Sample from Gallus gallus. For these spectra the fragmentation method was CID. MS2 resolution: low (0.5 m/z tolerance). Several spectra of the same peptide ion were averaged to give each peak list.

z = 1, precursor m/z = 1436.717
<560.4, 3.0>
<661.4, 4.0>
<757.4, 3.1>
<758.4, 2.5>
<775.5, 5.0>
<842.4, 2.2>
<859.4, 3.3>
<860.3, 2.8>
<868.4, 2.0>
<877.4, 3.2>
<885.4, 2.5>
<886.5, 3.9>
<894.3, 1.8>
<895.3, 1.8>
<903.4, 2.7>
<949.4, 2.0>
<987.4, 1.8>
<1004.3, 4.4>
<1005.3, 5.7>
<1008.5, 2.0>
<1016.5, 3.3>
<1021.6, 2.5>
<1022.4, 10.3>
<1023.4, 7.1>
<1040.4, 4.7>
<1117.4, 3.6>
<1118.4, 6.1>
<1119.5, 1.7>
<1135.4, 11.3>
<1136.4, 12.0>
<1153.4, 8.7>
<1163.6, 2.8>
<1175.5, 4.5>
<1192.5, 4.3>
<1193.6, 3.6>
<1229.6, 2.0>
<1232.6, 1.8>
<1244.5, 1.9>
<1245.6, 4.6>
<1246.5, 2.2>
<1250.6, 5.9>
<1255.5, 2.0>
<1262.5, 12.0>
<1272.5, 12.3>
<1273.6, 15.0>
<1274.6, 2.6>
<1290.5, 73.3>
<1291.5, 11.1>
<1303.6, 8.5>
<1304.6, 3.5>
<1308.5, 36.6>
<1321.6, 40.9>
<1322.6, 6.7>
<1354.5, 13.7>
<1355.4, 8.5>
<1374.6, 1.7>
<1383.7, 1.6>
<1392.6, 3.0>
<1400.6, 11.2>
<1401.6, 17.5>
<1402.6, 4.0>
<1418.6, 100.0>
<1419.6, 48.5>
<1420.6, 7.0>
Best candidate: DASFIQNTYLHK - 0.99
Chemical formula: C65H97N17O20
Interpreted peaks:
* 1418.6 = p-18
* 1290.5 = b11
* 1321.6 = y11
* 1272.5 = b11-18
* 1262.5 = a11
* 1135.4 = b10-18
* 1291.5 = b11 13C
* 1022.4 = b9-18
* 1153.4 = b10
* 1303.6 = y11-18
* 1023.4 = b9-18 13C
* 1322.6 = y11 13C
* 1250.6 = y10
* 1304.6 = y11-18 13C
* 1016.5 = y8
* 903.4 = y7